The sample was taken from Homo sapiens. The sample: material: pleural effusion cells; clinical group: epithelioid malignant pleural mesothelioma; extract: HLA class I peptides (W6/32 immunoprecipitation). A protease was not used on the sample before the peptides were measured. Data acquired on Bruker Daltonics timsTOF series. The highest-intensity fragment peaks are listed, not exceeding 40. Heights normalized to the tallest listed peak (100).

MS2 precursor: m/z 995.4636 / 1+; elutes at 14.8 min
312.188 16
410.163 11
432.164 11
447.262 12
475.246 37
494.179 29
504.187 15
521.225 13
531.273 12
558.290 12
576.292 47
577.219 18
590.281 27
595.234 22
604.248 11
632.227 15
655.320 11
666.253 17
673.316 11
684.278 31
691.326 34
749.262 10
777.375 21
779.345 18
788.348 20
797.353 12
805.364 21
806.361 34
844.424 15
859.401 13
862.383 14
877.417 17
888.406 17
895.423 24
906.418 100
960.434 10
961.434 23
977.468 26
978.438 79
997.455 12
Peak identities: y5 521.225; y6 684.278; y7 797.353; b3 312.188; b4 475.246; b5 576.292; b6 691.326; b7 805.364; b8 906.418; y5-NH3 504.187; y6-H2O 666.253; y7-H2O 779.345; y8-NH3 877.417; b5-H2O 558.290; b6-H2O 673.316; b7-NH3 788.348; b8-H2O 888.406; a4 447.262; a7 777.375; parent-H2O 977.468; parent-NH3 978.438; internal-TDNT 432.164; internal-YTDN 494.179; internal-PLYTD 590.281
Best match: TPLYTDNTA
Confidence: very high, 99%
Alternative assignments: nothing close
Formula: C43H66N10O17 | Calculated mass: 994.4607 Da | Intensity explained: 72% | Bonds covered: 7 of 8 | Taxon: Homo sapiens | Neutral mass: 994.456 Da | Order not fixed by the main ion series: T1-P2